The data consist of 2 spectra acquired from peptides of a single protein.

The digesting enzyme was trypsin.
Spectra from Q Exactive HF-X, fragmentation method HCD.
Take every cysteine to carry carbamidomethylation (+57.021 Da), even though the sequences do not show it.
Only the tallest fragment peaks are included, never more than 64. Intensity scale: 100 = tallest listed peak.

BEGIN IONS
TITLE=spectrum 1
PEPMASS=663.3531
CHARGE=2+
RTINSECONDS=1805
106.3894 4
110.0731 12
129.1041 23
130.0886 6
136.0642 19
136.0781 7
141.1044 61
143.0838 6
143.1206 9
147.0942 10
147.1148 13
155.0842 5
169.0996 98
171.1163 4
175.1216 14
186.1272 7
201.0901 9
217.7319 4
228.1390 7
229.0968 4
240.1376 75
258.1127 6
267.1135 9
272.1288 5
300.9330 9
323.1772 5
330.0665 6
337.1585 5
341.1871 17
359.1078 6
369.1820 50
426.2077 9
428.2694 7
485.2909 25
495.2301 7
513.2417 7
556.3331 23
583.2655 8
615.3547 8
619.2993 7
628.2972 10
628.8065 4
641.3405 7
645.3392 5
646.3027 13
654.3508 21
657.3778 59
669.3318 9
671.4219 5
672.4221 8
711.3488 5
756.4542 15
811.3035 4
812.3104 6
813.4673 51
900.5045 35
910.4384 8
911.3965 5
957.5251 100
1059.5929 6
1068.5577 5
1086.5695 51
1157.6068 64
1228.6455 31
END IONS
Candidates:
#1 PAAEGSGVTAGGPVR | 0.99
Peak annotations:
  141.1044 a2
  143.0838 int(AA)
  155.0842 int(GP)
  169.0996 b2
  175.1216 y1
  201.0901 int(AE)
  240.1376 b3
  258.1127 int(AEG)
  272.1288 int(AAE)
  341.1871 a4
  369.1820 b4
  426.2077 b5
  428.2694 y4
  485.2909 y5
  495.2301 b6-H2O
  513.2417 b6
  556.3331 y6
  654.3508 precursor-H2O²⁺
  657.3778 y7
  669.3318 b8
  756.4542 y8
  813.4673 y9
  900.5045 y10
  957.5251 y11
  1068.5577 y12-H2O
  1086.5695 y12
  1157.6068 y13
  1228.6455 y14

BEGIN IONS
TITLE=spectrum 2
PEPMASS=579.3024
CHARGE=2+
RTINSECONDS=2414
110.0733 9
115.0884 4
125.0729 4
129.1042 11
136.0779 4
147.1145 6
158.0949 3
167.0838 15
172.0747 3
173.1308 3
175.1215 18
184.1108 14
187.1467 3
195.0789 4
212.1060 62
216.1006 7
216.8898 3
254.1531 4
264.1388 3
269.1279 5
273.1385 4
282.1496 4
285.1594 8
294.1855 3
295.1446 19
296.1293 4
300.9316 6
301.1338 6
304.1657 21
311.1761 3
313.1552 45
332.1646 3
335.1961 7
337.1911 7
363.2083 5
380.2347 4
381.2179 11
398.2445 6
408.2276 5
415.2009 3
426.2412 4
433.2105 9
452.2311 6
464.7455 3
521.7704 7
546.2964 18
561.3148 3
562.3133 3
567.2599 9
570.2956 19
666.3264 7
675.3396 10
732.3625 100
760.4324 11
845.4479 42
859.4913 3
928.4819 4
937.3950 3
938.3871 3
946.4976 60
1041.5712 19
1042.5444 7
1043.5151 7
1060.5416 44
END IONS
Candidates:
#1 PNTLGELEER | 0.99
Peak annotations:
  158.0949 y1-NH3
  175.1215 y1
  184.1108 a2
  195.0789 b2-NH3
  212.1060 b2
  216.1006 int(NT)
  285.1594 a3
  295.1446 b3-H2O
  296.1293 b3-NH3
  304.1657 y2
  313.1552 b3
  398.2445 a4
  408.2276 b4-H2O
  415.2009 y3-H2O
  426.2412 b4
  433.2105 y3
  464.7455 y8-H2O²⁺
  521.7704 y9-H2O²⁺
  546.2964 y4
  570.2956 precursor-H2O²⁺
  675.3396 y5
  732.3625 y6
  845.4479 y7
  928.4819 y8-H2O
  946.4976 y8
  1043.5151 y9-NH3
  1060.5416 y9

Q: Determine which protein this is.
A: Small ribosomal subunit protein uS5 (rpsE, A0A1D2L5F4, Brochothrix thermosphacta).

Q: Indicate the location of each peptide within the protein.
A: PNTLGELEER (6-15), PAAEGSGVTAGGPVR (99-113).

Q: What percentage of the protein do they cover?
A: Together they cover 25 out of 167 residues (15%).